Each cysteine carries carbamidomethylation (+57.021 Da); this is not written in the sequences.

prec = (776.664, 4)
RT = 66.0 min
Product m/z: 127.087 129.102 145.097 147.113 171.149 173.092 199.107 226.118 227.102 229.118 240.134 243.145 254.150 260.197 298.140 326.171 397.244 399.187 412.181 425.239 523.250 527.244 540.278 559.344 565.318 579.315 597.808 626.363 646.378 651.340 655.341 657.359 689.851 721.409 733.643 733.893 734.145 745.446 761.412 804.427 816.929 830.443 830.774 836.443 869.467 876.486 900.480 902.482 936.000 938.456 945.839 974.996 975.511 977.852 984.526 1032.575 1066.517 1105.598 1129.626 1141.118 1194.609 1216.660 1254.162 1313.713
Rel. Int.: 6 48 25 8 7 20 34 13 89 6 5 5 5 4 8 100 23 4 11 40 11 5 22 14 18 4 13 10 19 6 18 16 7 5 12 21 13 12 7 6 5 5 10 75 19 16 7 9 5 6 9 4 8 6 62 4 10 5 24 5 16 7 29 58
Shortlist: {"ATPEVVPEANKPATEQKPSPGVMVSPTTLK": 0.99}
PTMs: none | Molecular formula: C136H227N35O45S | Calculated monoisotopic mass: 3102.6271 Da | Matched intensity: 83% | Bonds covered: 20 of 29 | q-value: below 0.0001 | Taxon: Trichoplusia ni
Peak annotations: 147.113: y1 +K | 260.197: y2 +L | 559.344: y5 +PTT | 646.378: y6 +S | 745.446: y7 +V | 876.486: y8 +M | 1032.575: y10 +GV | 1129.626: y11 +P | 565.318: y11++ | 1216.660: y12 +S | 1313.713: y13 +P | 657.359: y13++ | 721.409: y14++ +K | 900.480: y17++ +TEQ | 936.000: y18++ +A | 984.526: y19++ +P | 1105.598: y21++ +NK | 1141.118: y22++ +A | 1254.162: y24++ +PE | 836.443: y24+++ | 869.467: y25+++ +V | 902.482: y26+++ +V | 977.852: y28+++ +PE | 733.643: y28++++ | 173.092: b2 +AT | 399.187: b4 +PE | 129.102: y1-H2O | 579.315: b6-H2O | 145.097: a2 | 199.107: internal TP | 227.102: internal PE | 229.118: internal EV | 243.145: internal NK | 254.150: internal PGV | 298.140: internal PEA | 326.171: internal PEV | 412.181: internal PEAN | 425.239: internal PEVV | 527.244: internal PATEQ | 540.278: internal PEANK | 655.341: internal PATEQK | 733.893: y28++++ isotope | 734.145: y28++++ 2nd isotope

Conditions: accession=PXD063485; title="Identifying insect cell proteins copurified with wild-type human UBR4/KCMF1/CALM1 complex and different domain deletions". Sample source (organism): Trichoplusia ni. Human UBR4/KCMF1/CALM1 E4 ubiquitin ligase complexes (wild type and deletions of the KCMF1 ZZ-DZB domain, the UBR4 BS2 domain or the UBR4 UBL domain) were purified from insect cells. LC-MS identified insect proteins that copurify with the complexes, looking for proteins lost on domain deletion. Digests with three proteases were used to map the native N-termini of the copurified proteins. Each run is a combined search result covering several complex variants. Sample details: strain: High Five cells; material: purified recombinant human UBR4/KCMF1/CALM1 complex with copurified insect proteins; extract: HisTrap affinity and size-exclusion purification. Enzyme used for proteolysis: trypsin. The measurements used Orbitrap Exploris 480 as the mass spectrometer and HCD for fragmentation.